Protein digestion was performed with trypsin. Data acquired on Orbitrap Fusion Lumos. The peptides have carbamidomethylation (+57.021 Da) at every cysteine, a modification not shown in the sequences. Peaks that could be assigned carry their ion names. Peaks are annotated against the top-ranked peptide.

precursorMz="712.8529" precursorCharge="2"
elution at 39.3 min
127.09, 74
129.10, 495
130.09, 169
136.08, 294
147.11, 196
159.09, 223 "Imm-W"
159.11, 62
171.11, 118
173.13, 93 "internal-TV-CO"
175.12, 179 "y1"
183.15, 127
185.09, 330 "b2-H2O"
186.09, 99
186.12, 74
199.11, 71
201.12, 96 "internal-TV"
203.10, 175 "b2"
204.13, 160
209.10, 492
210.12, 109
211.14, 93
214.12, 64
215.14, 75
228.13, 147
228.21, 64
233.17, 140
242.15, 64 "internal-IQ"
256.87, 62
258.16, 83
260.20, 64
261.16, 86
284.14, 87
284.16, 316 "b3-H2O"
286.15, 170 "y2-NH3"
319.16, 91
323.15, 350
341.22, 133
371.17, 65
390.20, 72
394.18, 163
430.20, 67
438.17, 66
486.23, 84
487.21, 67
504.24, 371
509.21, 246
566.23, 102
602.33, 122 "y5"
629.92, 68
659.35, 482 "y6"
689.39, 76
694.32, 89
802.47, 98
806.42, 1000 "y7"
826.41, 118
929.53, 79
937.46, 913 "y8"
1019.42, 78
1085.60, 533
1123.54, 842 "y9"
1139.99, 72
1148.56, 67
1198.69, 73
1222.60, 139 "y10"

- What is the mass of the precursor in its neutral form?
  It comes to 1423.691 Da, via (m/z − 1.00728) × 2.

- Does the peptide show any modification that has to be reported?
  Nope.

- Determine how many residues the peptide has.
  12 amino acid residues.

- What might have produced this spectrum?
  TTVWMFGGEIQR
Chance of being right: 0.99

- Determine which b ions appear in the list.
  b2.